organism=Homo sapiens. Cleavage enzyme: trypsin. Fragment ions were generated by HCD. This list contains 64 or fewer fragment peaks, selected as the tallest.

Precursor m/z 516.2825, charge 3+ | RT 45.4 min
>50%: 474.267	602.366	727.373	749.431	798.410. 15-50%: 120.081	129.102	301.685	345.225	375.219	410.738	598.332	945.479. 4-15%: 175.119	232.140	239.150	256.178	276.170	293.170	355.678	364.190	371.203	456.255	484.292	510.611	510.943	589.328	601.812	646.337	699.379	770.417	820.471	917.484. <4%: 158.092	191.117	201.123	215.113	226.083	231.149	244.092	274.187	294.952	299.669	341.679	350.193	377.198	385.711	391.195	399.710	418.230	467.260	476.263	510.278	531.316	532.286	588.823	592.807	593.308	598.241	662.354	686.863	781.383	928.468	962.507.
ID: VRDINEAFKELGR
P(correct): 0.99
PTMs: none
Elemental formula: C67H111N21O21
Precursor mass error: -0.4 ppm
Matched intensity: 89%
What each peak is: 120.081 is b2-NH3++, 158.092 is y1-NH3, 175.119 is y1, 215.113 is y2-NH3, 226.083 is int. NE-H2O, 232.140 is y2, 239.150 is b2-NH3, 244.092 is int. NE, 256.178 is b2, 276.170 is int. FK, 293.170 is y5-NH3++, 299.669 is b5++, 301.685 is y5++, 345.225 is y3, 355.678 is b6-NH3++, 364.190 is b6++, 371.203 is b3, 375.219 is y6++, 391.195 is b7-NH3++, 399.710 is b7++, 410.738 is y7++, 456.255 is y4-H2O, 467.260 is b4-NH3, 474.267 is y4, 484.292 is b4, 510.278 is precursor-H2O+++, 510.611 is precursor-NH3+++, 510.943 is precursor-NH3+++ isotope, 532.286 is y9++, 588.823 is y10++, 589.328 is y10++ isotope, 592.807 is b10-H2O++, 598.332 is b5, 601.812 is b10++, 602.366 is y5, 646.337 is y11++, 686.863 is b12++, 699.379 is a6, 727.373 is b6, 749.431 is y6, 770.417 is a7, 781.383 is b7-NH3, 798.410 is b7, 820.471 is y7, 917.484 is a8, 945.479 is b8